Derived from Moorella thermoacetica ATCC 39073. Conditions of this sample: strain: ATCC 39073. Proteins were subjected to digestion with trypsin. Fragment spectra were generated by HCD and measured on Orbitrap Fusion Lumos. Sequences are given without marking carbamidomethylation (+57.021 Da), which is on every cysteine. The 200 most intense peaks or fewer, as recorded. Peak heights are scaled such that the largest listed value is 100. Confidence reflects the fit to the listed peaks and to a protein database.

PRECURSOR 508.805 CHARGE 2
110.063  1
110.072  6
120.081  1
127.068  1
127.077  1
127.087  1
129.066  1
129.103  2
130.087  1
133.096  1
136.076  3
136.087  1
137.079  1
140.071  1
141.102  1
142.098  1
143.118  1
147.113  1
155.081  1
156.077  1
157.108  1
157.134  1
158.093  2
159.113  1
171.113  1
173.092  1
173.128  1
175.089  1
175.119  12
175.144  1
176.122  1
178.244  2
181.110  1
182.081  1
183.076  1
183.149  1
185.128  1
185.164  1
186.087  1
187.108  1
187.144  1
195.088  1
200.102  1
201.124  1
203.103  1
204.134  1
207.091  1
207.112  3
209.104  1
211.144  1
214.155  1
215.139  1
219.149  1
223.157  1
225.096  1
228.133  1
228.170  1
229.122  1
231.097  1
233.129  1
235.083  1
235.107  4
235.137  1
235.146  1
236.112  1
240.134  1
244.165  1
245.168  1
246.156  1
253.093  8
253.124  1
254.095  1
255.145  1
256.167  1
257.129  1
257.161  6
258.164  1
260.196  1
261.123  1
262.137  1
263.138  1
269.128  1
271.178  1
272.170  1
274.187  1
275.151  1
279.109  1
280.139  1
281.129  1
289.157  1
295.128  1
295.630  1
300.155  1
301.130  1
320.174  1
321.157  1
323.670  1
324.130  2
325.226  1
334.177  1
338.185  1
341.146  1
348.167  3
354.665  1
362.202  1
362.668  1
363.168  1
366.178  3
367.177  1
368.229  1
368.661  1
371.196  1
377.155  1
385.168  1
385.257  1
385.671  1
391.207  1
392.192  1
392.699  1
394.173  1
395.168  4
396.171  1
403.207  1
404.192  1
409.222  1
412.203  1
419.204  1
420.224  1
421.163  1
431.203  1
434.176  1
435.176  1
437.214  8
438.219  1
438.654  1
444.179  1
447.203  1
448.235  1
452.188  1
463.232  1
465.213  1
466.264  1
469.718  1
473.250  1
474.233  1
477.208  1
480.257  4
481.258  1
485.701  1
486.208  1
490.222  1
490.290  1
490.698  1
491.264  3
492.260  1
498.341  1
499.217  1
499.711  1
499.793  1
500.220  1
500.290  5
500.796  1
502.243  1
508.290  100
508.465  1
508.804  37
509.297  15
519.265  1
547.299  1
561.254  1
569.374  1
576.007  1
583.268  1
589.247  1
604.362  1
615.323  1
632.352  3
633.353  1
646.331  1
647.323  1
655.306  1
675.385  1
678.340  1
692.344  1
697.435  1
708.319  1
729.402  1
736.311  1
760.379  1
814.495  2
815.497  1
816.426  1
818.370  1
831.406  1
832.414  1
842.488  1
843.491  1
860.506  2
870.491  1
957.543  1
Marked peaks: 175.119 y1, 385.257 y3, 498.341 y4, 569.374 y5, 697.435 y6, 860.506 y7, 320.174 b2, 448.235 b3, 519.265 b4, 632.352 b5, 729.402 b6, 842.488 b7, 157.108 y1-H2O, 158.093 y1-NH3, 271.178 y2-NH3, 368.229 y3-NH3, 431.203 b3-NH3, 502.243 b4-NH3, 615.323 b5-NH3, 814.495 a7, 499.793 prec-H2O 2+, 500.290 prec-NH3 2+, 508.804 prec 2+, 363.168 internal YQA, 136.076 Y immonium, 137.079 Y immonium isotope, 176.122 y1 isotope, 500.796 prec-NH3 2+ isotope, 633.353 b5 isotope, 815.497 a7 isotope, 843.491 b7 isotope
Top candidate: RYQAIPIR
Estimated confidence: secure, 99%
Molecular formula: C46H77N15O11; Monoisotopic mass: 1015.5927 Da; Bond coverage: 7 of 7; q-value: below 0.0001; Observed mass: 1015.595 Da; Order not shown by the fragments: none